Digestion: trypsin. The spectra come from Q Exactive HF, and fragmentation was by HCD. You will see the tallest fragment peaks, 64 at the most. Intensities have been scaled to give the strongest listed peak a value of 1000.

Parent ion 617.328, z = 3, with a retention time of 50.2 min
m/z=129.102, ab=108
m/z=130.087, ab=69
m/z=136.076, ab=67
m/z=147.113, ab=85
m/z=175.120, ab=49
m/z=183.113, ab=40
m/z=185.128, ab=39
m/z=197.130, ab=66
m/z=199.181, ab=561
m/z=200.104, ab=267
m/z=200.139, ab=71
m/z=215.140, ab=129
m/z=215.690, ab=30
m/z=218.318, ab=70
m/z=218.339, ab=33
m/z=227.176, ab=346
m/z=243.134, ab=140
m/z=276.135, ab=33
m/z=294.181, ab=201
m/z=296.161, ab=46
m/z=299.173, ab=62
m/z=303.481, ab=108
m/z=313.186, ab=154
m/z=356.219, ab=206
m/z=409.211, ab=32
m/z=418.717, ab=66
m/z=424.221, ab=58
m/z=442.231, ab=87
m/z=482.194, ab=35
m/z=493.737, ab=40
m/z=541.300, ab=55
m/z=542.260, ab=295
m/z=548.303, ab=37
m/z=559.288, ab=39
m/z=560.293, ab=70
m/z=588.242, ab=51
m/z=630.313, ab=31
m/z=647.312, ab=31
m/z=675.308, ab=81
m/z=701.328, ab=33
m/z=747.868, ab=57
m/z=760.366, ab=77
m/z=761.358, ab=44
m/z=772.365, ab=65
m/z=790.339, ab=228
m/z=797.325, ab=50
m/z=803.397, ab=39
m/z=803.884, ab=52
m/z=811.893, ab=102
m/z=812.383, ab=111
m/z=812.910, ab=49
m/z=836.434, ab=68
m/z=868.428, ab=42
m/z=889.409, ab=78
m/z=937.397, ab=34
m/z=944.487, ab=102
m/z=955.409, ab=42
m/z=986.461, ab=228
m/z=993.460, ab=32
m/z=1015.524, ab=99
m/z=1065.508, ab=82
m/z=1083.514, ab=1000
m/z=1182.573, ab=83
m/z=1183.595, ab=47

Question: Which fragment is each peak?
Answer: 129.102 (y1-H2O); 130.087 (y1-NH3); 147.113 (y1); 185.128 (internal IA); 197.130 (internal VP); 199.181 (a2); 200.104 (internal AQ); 215.140 (internal LE-CO); 227.176 (b2); 243.134 (internal LE); 294.181 (y2); 299.173 (internal AQV); 313.186 (internal IAQ); 356.219 (b3); 409.211 (y3); 442.231 (internal EIAQ); 493.737 (y8^2); 542.260 (y9^2); 647.312 (y11-NH3^2); 675.308 (internal PPEHVD); 760.366 (y6); 803.397 (y14-H2O^2); 803.884 (y14-NH3^2); 889.409 (y7); 986.461 (y8); 1065.508 (y9-H2O); 1083.514 (y9); 1182.573 (y10)

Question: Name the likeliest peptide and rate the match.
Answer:
1) LLEIAQVPPEHVDDFK: 99%

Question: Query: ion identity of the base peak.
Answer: The peak at m/z 1083.514 comes from y9, that is, the last 9 residues (PPEHVDDFK), charge 1+.